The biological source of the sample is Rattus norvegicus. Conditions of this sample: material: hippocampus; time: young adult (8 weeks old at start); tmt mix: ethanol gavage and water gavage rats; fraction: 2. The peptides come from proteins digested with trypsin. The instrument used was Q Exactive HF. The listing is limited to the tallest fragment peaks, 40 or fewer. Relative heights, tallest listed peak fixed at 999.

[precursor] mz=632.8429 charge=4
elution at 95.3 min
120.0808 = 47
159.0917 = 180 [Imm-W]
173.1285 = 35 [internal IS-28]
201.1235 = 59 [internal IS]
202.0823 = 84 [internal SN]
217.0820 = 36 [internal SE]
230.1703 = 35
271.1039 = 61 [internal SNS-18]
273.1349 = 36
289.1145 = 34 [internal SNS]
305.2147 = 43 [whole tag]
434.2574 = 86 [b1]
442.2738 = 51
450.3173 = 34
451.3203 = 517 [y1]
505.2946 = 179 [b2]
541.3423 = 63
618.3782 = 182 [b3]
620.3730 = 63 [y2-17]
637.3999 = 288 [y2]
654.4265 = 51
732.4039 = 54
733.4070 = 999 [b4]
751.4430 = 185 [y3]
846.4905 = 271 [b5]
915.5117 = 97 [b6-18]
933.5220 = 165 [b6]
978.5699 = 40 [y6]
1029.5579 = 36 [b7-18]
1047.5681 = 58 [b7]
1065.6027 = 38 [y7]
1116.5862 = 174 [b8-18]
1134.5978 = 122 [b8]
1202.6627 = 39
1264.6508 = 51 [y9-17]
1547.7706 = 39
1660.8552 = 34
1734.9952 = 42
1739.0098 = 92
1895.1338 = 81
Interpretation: [+304.2071]-EALDISNSISESGGLNWK[+304.2071] - confident
PTMs: a TMTpro tag on the N-terminus and a TMTpro tag on K18
Theoretical neutral mass: 2527.3415 Da
Matched intensity: 85%
Cleavages seen: 13 of 17
Protein's organism: Rattus norvegicus
Order not fixed by the main ion series: I9-E11, G13-L15